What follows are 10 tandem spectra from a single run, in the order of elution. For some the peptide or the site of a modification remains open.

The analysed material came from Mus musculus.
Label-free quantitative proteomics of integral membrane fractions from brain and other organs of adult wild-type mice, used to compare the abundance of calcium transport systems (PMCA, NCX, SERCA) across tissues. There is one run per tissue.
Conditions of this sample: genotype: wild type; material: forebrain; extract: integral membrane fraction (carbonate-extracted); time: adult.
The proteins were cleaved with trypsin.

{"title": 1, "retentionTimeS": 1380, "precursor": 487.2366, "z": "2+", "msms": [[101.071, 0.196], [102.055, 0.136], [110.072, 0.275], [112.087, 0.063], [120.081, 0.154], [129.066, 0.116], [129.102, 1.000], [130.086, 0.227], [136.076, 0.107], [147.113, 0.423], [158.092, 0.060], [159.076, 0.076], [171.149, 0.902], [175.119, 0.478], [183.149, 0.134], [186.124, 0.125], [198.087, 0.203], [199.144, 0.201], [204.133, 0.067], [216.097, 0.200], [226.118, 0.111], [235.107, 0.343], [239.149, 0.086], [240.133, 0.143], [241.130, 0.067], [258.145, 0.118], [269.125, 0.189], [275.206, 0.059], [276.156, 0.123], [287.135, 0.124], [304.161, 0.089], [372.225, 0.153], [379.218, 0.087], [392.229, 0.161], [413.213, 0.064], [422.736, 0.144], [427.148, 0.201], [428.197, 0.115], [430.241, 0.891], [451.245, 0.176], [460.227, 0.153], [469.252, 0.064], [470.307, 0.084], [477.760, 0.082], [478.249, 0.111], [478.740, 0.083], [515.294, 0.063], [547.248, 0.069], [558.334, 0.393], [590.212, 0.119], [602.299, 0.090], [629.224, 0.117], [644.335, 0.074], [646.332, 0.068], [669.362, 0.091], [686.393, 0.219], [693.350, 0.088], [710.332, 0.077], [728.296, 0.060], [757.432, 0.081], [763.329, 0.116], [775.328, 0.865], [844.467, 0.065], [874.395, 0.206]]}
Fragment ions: y1 +K (147.113), y2 +E (276.156), y3 +C[Trioxidation] (427.148), y4 +Y (590.212), y6 +GK (775.328), y7 +V (874.395), b2 +VV (199.144), y1-H2O (129.102), y1-NH3 (130.086), y2-H2O (258.145), a2 (171.149), Imm-E (102.055), Imm-Y (136.076)
Call: VVGKYC[Trioxidation]EK, probability 90%

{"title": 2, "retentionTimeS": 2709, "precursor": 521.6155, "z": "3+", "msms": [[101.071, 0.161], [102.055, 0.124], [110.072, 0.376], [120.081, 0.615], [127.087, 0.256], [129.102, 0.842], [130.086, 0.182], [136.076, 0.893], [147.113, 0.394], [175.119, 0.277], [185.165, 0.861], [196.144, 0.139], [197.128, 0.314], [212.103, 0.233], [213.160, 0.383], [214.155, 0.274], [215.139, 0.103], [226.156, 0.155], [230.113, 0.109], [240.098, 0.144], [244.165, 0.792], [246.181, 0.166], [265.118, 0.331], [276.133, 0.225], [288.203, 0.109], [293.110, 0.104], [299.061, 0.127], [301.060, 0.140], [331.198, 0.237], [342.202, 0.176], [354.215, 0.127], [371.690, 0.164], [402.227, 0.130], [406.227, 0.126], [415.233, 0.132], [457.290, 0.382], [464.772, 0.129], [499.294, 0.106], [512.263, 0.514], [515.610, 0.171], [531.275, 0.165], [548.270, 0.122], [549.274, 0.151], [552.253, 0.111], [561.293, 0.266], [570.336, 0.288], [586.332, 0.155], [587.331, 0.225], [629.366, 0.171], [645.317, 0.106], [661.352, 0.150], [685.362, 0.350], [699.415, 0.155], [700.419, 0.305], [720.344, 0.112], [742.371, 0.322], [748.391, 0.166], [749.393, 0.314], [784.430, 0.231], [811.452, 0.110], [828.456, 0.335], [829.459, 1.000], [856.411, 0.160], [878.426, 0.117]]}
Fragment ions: y1 +K (147.113), y2 +P (244.165), y5 +ASE (531.275), y6 +N (645.317), y7 +P (742.371), y7++ (371.690), y8 +N (856.411), y10++ +HK (561.293), y12++ +SI (661.352), b6++ (354.215), y1-H2O (129.102), y1-NH3 (130.086), y2-H2O (226.156), b7-H2O++ (402.227), a1 (101.071), a2 (214.155), precursor-H2O+++ (515.610), Imm-E (102.055), Imm-H (110.072)
Call: QLSIHKNPNASEPK, probability 99%

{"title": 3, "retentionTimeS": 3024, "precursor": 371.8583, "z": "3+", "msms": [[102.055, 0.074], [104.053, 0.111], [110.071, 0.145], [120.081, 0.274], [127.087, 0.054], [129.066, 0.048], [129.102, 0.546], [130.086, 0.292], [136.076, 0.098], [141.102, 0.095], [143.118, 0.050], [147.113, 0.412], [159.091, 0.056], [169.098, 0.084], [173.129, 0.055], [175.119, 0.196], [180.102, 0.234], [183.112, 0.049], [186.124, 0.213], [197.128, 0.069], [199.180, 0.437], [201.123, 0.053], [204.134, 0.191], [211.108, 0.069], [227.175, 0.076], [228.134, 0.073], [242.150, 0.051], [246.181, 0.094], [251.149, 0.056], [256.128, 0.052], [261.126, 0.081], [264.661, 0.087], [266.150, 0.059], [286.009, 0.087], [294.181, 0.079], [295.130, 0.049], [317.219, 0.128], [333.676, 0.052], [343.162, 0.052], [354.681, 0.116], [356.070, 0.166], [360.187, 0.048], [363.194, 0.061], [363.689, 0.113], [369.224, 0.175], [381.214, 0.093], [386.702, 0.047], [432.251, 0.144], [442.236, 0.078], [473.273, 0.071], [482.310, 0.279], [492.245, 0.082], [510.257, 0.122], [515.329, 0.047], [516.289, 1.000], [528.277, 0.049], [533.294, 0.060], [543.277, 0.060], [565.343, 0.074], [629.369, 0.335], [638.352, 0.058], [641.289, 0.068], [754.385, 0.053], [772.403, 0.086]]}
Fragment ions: y1 +K (147.113), y2 +F (294.181), y3 +S (381.214), y4 +E (510.257), y5 +M (641.289), y6 +I (754.385), b3 +[Carbamidomethyl]-SSK (360.187), b4 +I (473.273), y1-H2O (129.102), y1-NH3 (130.086), y4-H2O (492.245), b3-NH3 (343.162), b4-H2O++ (228.134), Imm-E (102.055), Imm-M (104.053), Imm-F (120.081)
Call: [Carbamidomethyl]-SSKIMESFK, probability 50%; alternatively SSK[Carbamidomethyl]IMESFK, probability 20%
Positional isomers that this scan does not fully resolve.

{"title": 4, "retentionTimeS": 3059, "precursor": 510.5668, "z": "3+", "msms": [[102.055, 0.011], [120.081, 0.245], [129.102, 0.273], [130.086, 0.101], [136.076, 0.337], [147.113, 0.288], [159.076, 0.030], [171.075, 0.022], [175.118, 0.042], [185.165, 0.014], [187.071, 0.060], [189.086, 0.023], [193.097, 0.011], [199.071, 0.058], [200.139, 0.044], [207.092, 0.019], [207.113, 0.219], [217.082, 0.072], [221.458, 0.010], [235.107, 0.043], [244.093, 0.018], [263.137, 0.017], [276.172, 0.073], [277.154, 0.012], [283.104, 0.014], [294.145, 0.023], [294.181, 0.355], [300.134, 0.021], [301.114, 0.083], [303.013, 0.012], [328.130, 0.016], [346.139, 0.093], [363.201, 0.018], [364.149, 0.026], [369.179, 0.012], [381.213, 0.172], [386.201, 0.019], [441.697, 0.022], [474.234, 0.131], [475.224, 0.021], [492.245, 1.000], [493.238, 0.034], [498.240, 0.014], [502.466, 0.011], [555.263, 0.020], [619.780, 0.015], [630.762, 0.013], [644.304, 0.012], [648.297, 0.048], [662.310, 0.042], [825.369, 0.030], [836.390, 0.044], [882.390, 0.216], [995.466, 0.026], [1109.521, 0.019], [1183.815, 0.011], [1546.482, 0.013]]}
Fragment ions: y1 +R (175.118), y5 (662.310), y6 +Y (825.369), y7 +G (882.390), y7++ (441.697), y8 +I (995.466), y8++ (498.240), y9 +N (1109.521), y9++ (555.263), y10++ +E (619.780), b2 +AY (235.107), b6 (648.297), y5-H2O (644.304), a2 (207.113), internal GEN-H2O (283.104), internal GEN (301.114), Imm-E (102.055), Imm-Y (136.076)
Call: AYGENIGYS[Formyl]EKDR, probability 65%

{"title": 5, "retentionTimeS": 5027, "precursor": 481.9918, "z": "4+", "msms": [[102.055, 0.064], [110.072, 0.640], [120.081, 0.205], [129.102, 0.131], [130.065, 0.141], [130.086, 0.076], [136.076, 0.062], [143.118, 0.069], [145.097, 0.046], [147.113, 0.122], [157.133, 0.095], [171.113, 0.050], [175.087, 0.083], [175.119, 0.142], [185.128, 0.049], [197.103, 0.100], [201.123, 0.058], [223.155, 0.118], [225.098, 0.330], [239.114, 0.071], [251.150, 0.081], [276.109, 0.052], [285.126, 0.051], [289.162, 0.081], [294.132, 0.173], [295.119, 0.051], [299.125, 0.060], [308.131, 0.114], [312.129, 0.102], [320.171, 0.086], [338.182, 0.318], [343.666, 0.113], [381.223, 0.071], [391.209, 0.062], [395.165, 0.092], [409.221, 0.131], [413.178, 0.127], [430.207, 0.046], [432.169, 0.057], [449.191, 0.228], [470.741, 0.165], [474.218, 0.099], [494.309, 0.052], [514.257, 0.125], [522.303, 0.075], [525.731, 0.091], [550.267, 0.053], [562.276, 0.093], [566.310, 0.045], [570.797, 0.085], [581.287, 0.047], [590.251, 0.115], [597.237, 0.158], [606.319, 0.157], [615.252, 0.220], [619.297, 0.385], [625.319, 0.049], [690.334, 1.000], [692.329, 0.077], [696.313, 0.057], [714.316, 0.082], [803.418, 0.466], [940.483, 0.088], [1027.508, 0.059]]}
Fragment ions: y1 +R (175.119), y2 +N (289.162), y3 +C[Carbamidomethyl] (449.191), y3++ (225.098), y4 +L (562.276), y5 +G (619.297), y6 +A (690.334), y7 +I (803.418), y8 +H (940.483), y8++ (470.741), y9 +S (1027.508), y9++ (514.257), y10++ +L (570.797), y11++ +A (606.319), b3 +SSH (312.129), b4 +T (413.178), b5 +W[Oxidation] (615.252), b5++ (308.131), b6 +V (714.316), y3-NH3 (432.169), b4-H2O (395.165), b5-H2O (597.237), b5-H2O++ (299.125), b6-H2O (696.313), internal VA-CO (143.118), internal AL-CO (157.133), internal VA (171.113), internal AL (185.128), internal LS (201.123), internal HI-CO (223.155), internal HT (239.114), internal HI (251.150), internal LSH-H2O (320.171), internal LSH (338.182), internal ALSH (409.221), Imm-H (110.072)
Call: SSHTW[Oxidation]VALSHIAGLC[Carbamidomethyl]NR, probability 90%

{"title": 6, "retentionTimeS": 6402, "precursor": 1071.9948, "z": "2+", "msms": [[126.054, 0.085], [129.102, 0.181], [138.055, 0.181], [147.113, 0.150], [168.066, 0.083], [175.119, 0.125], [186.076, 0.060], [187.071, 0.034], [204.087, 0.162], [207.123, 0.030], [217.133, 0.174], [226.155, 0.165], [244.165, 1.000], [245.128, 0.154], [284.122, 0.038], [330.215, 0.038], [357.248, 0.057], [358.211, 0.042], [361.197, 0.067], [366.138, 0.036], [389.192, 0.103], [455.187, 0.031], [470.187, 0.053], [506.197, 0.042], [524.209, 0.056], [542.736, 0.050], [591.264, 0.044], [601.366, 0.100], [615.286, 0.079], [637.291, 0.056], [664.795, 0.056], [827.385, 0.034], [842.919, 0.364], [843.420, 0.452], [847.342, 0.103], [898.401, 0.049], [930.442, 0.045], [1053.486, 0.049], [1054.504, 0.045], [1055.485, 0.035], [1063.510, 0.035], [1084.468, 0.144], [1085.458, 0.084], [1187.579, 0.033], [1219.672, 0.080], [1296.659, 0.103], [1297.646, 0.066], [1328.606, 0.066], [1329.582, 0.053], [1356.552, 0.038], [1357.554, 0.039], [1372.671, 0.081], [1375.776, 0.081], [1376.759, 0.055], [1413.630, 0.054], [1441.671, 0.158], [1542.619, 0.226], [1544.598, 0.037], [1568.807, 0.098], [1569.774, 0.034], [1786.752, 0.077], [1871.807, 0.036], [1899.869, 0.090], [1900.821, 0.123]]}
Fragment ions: y1 +K (147.113), y2 +P (244.165), y3 +I (357.248), y5 +PF (601.366), y12 (1296.659), y16++ (842.919), b8 (847.342), b13 (1356.552), b15 +GE (1542.619), b17 +PF (1786.752), y1-H2O (129.102), y2-H2O (226.155), y15-H2O (1569.774), internal EPG (284.122), internal PFI (358.211), internal PGPH (389.192), internal PGEGE (470.187), internal PGPHPE (615.286), y16++ iso1 (843.420), b13 iso1 (1357.554)
Call: C[Pyro-carbamidomethyl]LSDPGPHPEPGEGEPFIPK, probability 35%

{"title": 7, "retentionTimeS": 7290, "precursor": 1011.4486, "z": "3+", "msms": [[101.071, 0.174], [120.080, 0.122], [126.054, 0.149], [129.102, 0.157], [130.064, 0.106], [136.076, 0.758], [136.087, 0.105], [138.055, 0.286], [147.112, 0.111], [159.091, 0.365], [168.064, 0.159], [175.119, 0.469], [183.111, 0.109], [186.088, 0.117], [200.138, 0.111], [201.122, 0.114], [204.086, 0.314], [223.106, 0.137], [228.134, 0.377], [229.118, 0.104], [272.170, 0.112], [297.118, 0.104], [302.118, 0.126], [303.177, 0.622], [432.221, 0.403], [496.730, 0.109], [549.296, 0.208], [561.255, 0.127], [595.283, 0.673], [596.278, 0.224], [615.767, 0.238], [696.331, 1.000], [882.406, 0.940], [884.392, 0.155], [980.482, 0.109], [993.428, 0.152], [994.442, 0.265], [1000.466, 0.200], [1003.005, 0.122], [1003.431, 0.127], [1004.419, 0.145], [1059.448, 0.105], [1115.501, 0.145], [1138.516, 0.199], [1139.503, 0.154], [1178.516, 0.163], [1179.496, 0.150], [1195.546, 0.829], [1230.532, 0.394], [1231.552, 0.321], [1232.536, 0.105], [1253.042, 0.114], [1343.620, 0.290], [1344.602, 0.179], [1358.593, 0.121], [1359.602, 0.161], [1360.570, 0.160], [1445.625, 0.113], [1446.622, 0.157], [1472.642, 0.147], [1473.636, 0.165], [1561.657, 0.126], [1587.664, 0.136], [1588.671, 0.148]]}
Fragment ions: y1 +R (175.119), y2 +Q (303.177), y3 +E (432.221), y4 +Y (595.283), y5 +T (696.331), y6 +W (882.406), y8 +QQ (1138.516), y9 +G (1195.546), y10 +Y (1358.593), y11 +S (1445.625), b2 +LN (228.134), b8 (1000.466), b9 +N[Deamidated] (1115.501), b10 +D (1230.532), b10++ (615.767), b11 +L (1343.620), b12 +E (1472.642), b13 +D (1587.664), y7-NH3 (993.428), y7-H2O++ (496.730), y8-NH3++ (561.255), y9-NH3 (1178.516), b7-NH3 (884.392), b17-NH3++ (1003.431), a2 (200.138), internal TV-H2O (183.111), internal GQ (186.088), internal TV (201.122), internal DL (229.118), Imm-Q (101.071), Imm-Y (136.076), Imm-W (159.091), y10 iso1 (1359.602), y11 iso1 (1446.622), b12 iso1 (1473.636), b13 iso1 (1588.671)
Call: LNWDDRTVN[Deamidated]DLEDSYGQQWTYEQR, probability 80%; alternatively LN[Deamidated]WDDRTVNDLEDSYGQQWTYEQR, probability 15%
Positional isomers that this scan does not fully resolve.

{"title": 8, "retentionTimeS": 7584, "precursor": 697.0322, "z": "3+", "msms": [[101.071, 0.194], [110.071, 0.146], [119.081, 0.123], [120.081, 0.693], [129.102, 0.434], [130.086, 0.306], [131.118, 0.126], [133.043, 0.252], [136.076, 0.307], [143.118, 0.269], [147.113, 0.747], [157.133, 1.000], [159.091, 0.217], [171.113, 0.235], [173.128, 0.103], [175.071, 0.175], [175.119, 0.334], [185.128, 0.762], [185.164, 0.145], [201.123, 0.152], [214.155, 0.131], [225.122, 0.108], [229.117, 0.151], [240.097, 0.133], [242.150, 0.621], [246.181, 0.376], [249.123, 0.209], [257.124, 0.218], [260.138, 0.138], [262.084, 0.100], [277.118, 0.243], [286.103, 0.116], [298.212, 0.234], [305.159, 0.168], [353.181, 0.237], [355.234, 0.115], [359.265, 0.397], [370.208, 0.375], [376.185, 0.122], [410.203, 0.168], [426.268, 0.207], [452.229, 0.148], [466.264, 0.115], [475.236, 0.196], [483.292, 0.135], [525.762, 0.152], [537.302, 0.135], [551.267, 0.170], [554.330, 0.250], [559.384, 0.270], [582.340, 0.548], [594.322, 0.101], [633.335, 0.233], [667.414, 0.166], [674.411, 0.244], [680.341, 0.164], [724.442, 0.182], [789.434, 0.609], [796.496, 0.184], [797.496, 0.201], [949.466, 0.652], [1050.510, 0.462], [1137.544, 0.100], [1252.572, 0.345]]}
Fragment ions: y1 +K (147.113), y2 +V (246.181), y3 +L (359.265), y5 +SI (559.384), y6 +D (674.411), y7 +D (789.434), y8 +C[Carbamidomethyl] (949.466), y8++ (475.236), y9 +T (1050.510), y9++ (525.762), y10 +S (1137.544), y11 +N[Deamidated] (1252.572), b2 +AI (185.128), b3 +L (298.212), b4 +Q (426.268), b5 +Q (554.330), b6 +L (667.414), b7 +G (724.442), y1-H2O (129.102), y1-NH3 (130.086), b5-NH3 (537.302), a2 (157.133), internal LG-CO (143.118), internal LG (171.113), internal SI-CO (173.128), internal SI (201.123), internal LQ-CO (214.155), internal LN[Deamidated] (229.117), internal LQ (242.150), internal QQ (257.124), internal TC[Carbamidomethyl] (262.084), internal ILQ (355.234), internal LQQ (370.208), internal ILQQ (483.292), Imm-Q (101.071), Imm-C(cam) (133.043)
Call: AILQQLGLN[Deamidated]STC[Carbamidomethyl]DDSILVK, probability 99%

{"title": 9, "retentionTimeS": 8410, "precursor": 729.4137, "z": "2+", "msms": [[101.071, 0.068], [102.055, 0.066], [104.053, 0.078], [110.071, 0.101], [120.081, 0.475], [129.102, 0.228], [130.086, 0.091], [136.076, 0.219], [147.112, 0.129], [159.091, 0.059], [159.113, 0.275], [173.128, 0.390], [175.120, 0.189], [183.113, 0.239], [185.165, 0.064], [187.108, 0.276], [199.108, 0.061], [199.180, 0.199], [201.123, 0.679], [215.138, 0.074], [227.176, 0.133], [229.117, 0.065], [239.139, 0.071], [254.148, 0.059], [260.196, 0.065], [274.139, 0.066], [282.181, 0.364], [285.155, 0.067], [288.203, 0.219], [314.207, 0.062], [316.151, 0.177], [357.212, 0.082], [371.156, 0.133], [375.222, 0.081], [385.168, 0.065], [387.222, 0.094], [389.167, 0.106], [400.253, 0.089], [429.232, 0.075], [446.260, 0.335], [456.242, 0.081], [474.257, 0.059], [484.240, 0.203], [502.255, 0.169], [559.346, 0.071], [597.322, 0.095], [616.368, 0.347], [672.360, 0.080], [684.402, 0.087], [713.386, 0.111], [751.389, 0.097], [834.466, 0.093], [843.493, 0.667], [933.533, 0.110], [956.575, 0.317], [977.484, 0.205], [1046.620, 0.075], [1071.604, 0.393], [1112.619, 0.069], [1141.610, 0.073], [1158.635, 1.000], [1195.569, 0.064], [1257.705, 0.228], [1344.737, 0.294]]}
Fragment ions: y1 +K (147.112), y2 +L (260.196), y3 +S[Formyl] (375.222), y4 +A (446.260), y5 +I (559.346), y6 +G (616.368), y8 +IN (843.493), y9 +L (956.575), y10 +D (1071.604), y11 +S (1158.635), y12 +V (1257.705), y13 +S (1344.737), b2 +IS (201.123), b4 +VS (387.222), b5 +D (502.255), y1-H2O (129.102), y1-NH3 (130.086), y3-H2O (357.212), y4-NH3 (429.232), y7-NH3 (713.386), y11-NH3 (1141.610), b2-H2O (183.113), b3-H2O (282.181), b5-H2O (484.240), b6-H2O (597.322), a2 (173.128), a5 (474.257), internal SV-CO (159.113), internal SV (187.108), internal LI-CO (199.180), internal LI (227.176), internal DL (229.117), internal SVS (274.139), internal ING (285.155), internal SDL (316.151), internal SVSD (389.167), internal DLIN (456.242)
Call: ISVSDLINGIAS[Formyl]LK, probability 90%

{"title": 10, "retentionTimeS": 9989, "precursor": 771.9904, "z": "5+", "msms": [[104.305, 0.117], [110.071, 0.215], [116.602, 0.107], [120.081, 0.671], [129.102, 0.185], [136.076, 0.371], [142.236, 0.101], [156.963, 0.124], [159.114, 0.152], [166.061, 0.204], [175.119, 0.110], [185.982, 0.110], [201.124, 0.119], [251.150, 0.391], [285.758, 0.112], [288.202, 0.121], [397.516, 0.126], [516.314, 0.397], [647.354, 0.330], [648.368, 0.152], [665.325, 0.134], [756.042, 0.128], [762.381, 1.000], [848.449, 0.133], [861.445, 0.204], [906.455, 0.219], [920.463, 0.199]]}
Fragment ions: y1 +R (175.119), y2 +L (288.202), y4 +EV (516.314), y5 +M (647.354), y6 +D (762.381), y7 +V (861.445), b2 +IH (251.150), b6 (665.325), b26+++ (920.463), Imm-H (110.071), Imm-F (120.081)
Call: IHGEIDIKVEQAEFSDLNLVAHAN[Deamidated]GGFSVDMEVLR with an M+2 precursor, probability 45%; alternatively IHGEIDIKVEQAEFSDLNLVAHANGGFSVDMEVLR with an M+3 precursor, probability 35%; alternatively IHGEIDIKVEQAEFSDLN[Deamidated]LVAHANGGFSVDMEVLR with an M+2 precursor, probability 10%
Deamidation and a 13C precursor both add about 1 Da.